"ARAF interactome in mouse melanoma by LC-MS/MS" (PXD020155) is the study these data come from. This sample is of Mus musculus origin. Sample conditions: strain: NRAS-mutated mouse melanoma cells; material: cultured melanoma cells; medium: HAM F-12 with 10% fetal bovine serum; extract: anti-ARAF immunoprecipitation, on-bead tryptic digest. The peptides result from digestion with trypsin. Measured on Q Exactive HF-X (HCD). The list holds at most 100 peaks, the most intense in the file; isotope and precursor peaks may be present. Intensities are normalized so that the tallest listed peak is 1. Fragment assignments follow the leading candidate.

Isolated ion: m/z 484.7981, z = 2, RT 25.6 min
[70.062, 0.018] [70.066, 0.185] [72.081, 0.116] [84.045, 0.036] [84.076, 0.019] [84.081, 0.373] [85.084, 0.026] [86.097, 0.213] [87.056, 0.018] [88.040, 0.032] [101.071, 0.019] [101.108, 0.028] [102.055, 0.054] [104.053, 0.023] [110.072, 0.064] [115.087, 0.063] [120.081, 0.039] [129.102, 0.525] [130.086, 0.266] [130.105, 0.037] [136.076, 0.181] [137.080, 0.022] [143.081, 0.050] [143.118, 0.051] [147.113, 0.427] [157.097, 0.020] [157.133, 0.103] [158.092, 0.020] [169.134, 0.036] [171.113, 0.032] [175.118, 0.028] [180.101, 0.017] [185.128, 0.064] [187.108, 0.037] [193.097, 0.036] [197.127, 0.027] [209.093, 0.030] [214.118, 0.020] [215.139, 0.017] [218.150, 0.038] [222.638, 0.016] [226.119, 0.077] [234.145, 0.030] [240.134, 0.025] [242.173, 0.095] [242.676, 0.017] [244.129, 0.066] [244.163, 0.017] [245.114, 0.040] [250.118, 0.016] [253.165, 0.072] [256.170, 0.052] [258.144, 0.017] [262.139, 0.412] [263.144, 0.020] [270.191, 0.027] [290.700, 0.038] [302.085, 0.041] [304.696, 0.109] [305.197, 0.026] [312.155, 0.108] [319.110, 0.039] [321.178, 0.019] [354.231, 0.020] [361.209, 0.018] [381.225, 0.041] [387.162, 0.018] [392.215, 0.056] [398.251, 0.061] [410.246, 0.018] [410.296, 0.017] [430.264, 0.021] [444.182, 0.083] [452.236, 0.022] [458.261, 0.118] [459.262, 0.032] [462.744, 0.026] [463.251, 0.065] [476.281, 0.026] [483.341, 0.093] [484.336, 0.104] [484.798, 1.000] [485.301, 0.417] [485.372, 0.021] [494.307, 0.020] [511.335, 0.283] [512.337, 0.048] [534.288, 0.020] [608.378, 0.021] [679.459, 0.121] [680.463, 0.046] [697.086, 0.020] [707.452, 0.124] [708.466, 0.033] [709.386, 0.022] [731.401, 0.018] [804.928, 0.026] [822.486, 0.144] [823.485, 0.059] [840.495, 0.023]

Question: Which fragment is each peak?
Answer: 147.113 = y1, 262.139 = y2, 361.209 = y3, 458.261 = y4, 270.191 = b2, 398.251 = b3, 511.335 = b4, 256.170 = b4^2, 608.378 = b5, 304.696 = b5^2, 707.452 = b6, 354.231 = b6^2, 822.486 = b7, 129.102 = y1-H2O, 130.086 = y1-NH3, 244.129 = y2-H2O, 245.114 = y2-NH3, 253.165 = b2-NH3, 381.225 = b3-NH3, 494.307 = b4-NH3, 483.341 = a4, 679.459 = a6, 476.281 = parent-NH3^2, 484.798 = parent^2, 169.134 = int PV-CO, 197.127 = int PV, 312.155 = int PVD, 70.066 = imm. P, 72.081 = imm. V, 84.045 = imm. Q-NH3, 84.081 = imm. K-NH3, 86.097 = imm. L/I, 88.040 = imm. D, 101.071 = imm. Q, 101.108 = imm. K, 85.084 = imm. K-NH3 iso1, 130.105 = y1-H2O iso1, 263.144 = y2 iso1, 305.197 = b5^2 iso1, 459.262 = y4 iso1, 485.301 = parent^2 iso1, 512.337 = b4 iso1, 680.463 = a6 iso1, 823.485 = b7 iso1

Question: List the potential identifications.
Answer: IRQLPVDK (confidence 0.99)